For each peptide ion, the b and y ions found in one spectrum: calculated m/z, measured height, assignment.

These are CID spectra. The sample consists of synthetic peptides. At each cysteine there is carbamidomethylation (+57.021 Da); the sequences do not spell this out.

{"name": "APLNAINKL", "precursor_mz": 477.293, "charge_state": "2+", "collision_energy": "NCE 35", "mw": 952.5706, "peaks": [[169.097, 11, "b2"], [260.197, 9, "y2"], [282.181, 10, "b3"], [374.240, 24, "y3"], [393.248, 10, "y7++"], [396.224, 16, "b4"], [411.745, 28, "b8++"], [441.774, 100, "y8++"], [467.261, 29, "b5"], [487.324, 14, "y4"], [558.361, 17, "y5"], [580.345, 22, "b6"], [672.404, 39, "y6"], [694.388, 21, "b7"], [785.488, 32, "y7"], [822.483, 15, "b8"], [882.541, 3, "y8"]]}

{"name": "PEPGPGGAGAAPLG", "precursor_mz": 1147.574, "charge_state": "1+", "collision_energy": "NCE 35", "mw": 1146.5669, "peaks": [[663.310, 3, "b8"], [720.331, 2, "b9"], [767.405, 6, "y10"], [791.368, 9, "b10"], [862.405, 44, "b11"], [921.479, 100, "y12"], [959.458, 2, "b12"], [1072.542, 12, "b13"]]}

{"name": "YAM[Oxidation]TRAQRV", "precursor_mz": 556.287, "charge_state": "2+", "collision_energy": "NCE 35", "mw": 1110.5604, "peaks": [[235.108, 4, "b2"], [274.187, 2, "y2"], [365.720, 2, "y6++"], [402.246, 2, "y3"], [473.283, 8, "y4"], [474.756, 100, "y8++"], [497.748, 14, "b8++"], [639.292, 4, "b5"], [838.388, 4, "b7"]]}

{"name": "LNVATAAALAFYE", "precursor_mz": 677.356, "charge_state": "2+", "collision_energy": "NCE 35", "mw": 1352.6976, "peaks": [[228.134, 4, "b2"], [311.124, 35, "y2"], [327.203, 6, "b3"], [398.240, 10, "b4"], [458.192, 33, "y3"], [499.287, 19, "b5"], [529.229, 67, "y4"], [570.325, 23, "b6"], [641.362, 48, "b7"], [642.313, 67, "y5"], [712.399, 38, "b8"], [713.350, 100, "y6"], [784.388, 33, "y7"], [825.483, 69, "b9"], [855.425, 23, "y8"], [896.520, 54, "b10"], [956.472, 17, "y9"], [1027.510, 10, "y10"], [1043.588, 38, "b11"], [1206.652, 12, "b12"]]}

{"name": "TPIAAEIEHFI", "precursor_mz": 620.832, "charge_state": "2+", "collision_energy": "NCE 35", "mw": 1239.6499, "peaks": [[199.108, 9, "b2"], [312.192, 18, "b3"], [383.229, 34, "b4"], [416.229, 29, "y3"], [429.721, 1, "y7++"], [454.266, 19, "b5"], [465.240, 11, "y8++"], [521.782, 17, "y9++"], [545.272, 44, "y4"], [555.285, 15, "b10++"], [570.308, 55, "y10++"], [583.309, 24, "b6"], [658.356, 36, "y5"], [696.393, 14, "b7"], [787.398, 39, "y6"], [825.435, 15, "b8"], [858.436, 100, "y7"], [929.473, 82, "y8"], [962.494, 2, "b9"], [1042.557, 23, "y9"]]}